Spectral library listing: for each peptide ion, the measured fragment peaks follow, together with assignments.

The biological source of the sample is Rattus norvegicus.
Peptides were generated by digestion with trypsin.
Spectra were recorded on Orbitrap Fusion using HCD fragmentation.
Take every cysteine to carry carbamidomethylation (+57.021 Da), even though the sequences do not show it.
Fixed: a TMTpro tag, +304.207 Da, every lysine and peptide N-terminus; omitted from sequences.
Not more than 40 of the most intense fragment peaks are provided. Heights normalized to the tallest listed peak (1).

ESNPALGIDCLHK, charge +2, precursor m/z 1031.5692
```
(173.500 0.37)
(230.170 0.53)
(233.180 0.19)
(305.215 0.62) cleaved tag
(322.241 0.11)
(323.225 0.19)
(388.288 0.13)
(406.262 0.24) a1
(434.257 0.66) b1
(451.320 0.91) y1
(509.304 0.30)
(521.289 0.28) b2
(588.379 0.81) y2
(607.337 0.19) a3
(635.332 1.00) b3
(666.357 0.18)
(701.463 0.12) y3
(710.347 0.23)
(710.404 0.11)
(714.404 0.13) y10(2+)
(727.373 0.10)
(732.384 0.18) b4
(775.427 0.11) a5
(803.421 0.51) b5
(861.493 0.38) y4
(888.509 0.11) a6
(916.506 0.39) b6
(973.526 0.19) b7
(976.520 0.26) y5
(983.571 0.28)
(987.590 0.39)
(1086.612 0.10) b8
(1089.605 0.11) y6
(1146.625 0.36) y7
(1201.638 0.21) b9
(1259.709 0.19) y8
(1427.799 0.29) y10
(1901.990 0.13)
(1904.992 0.17)
(1907.006 0.20)
```
Chance of being right: 99%

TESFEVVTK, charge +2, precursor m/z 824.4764
```
(173.497 0.12)
(173.502 0.20)
(179.170 0.09)
(230.170 0.62)
(232.177 0.08)
(233.180 0.19)
(305.214 0.49) cleaved tag
(322.240 0.07)
(348.257 0.08)
(362.236 0.09)
(388.288 0.16)
(406.262 0.39) b1
(451.320 0.61) y1
(507.310 0.09) a2
(535.305 0.35) b2
(552.368 0.87) y2
(622.337 0.34) b3
(651.436 0.66) y3
(741.411 0.18) a4
(750.505 0.27) y4
(751.395 0.08) b4-H2O
(769.405 0.23) b4
(776.421 0.07)
(815.471 0.09) p-H2O(2+)
(870.452 0.13) a5
(879.547 0.14) y5
(898.448 1.00) b5
(969.521 0.13) a6
(997.516 0.75) b6
(1026.616 0.09) y6
(1096.585 0.45) b7
(1113.647 0.12) y7
(1197.630 0.11) b8
(1343.736 0.09)
(1418.781 0.07)
(1486.809 0.18)
(1487.810 0.26)
(1490.819 0.18)
(1491.820 0.26)
(1492.826 0.40)
```
Chance of being right: 99%

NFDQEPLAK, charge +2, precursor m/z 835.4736
```
(173.498 0.23)
(173.503 0.11)
(175.119 0.19)
(230.170 0.66)
(232.177 0.11)
(233.180 0.27)
(248.194 0.11)
(305.215 0.61) cleaved tag
(388.288 0.12)
(405.278 0.18)
(406.262 0.41)
(419.258 0.51) b1
(433.273 1.00)
(451.320 0.69) y1
(490.295 0.12)
(506.326 0.12)
(516.310 0.13)
(522.357 0.43) y2
(534.321 0.90)
(538.331 0.12) a2
(548.372 0.11)
(576.370 0.11)
(619.411 0.21)
(629.394 0.17)
(647.405 0.71)
(681.353 0.60) b3
(704.426 0.42)
(722.437 0.20)
(732.494 0.88) y4
(809.411 0.22) b4
(817.511 0.15)
(818.494 0.11)
(910.460 0.15) a5
(938.454 0.61) b5
(989.594 0.10) y6
(1148.590 0.13) b7
(1219.630 0.14) b8
(1510.808 0.11)
(1512.811 0.15)
(1514.821 0.16)
```
Chance of being right: 99%

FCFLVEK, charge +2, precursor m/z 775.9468
```
(173.499 0.26)
(215.139 0.35)
(230.170 0.66)
(232.177 0.14)
(233.180 0.24)
(272.161 0.44)
(305.214 0.56) cleaved tag
(308.107 0.18) internal CF
(388.288 0.15)
(421.191 0.20) internal CFL
(424.288 0.39) a1
(451.320 0.76) y1
(452.283 0.71) b1
(548.316 0.13)
(562.352 0.11) y2-H2O
(580.363 0.76) y2
(584.319 0.14) a2
(612.313 0.57) b2
(661.399 0.22)
(668.373 0.10)
(679.431 0.52) y3
(731.387 0.35) a3
(744.437 0.16)
(759.382 0.72) b3
(762.447 0.24)
(792.515 0.28) y4
(844.471 0.22) a4
(872.466 1.00) b4
(875.531 0.12)
(939.584 0.14) y5
(943.540 0.13) a5
(971.535 0.59) b5
(989.574 0.10)
(1099.615 0.19) y6
(1100.577 0.27) b6
(1103.616 0.10)
(1389.754 0.10)
(1390.753 0.30)
(1393.763 0.35)
(1395.772 0.35)
```
Chance of being right: 99%

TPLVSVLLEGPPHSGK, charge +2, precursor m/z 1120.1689
```
(173.500 0.16)
(211.144 0.05) internal PL
(230.170 0.10)
(233.180 0.05)
(305.214 0.21) cleaved tag
(362.236 0.15)
(362.272 0.06)
(378.267 0.19) a1
(379.234 0.06)
(388.252 0.06)
(406.262 1.00) b1
(442.282 0.05)
(451.320 0.13) y1
(478.302 0.05)
(508.341 0.19) y2
(588.404 0.10) a3
(595.373 0.31) y3
(616.398 0.32) b3
(687.472 0.06) a4
(715.467 0.28) b4
(732.432 0.20) y4
(784.489 0.11) b5-H2O
(802.499 0.16) b5
(829.485 0.18) y5
(883.557 0.12) b6-H2O
(901.567 0.17) b6
(908.529 0.06) y6-H2O
(926.537 0.43) y6
(983.559 0.58) y7
(1014.651 0.17) b7
(1094.592 0.06) y8-H2O
(1112.602 0.13) y8
(1127.734 0.07) b8
(1225.685 0.14) y9
(1256.778 0.06) b9
(1313.801 0.07) b10
(1338.769 0.11) y10
(1437.838 0.06) y11
(1524.869 0.08) y12
(1834.074 0.05) y15
```
Chance of being right: 99%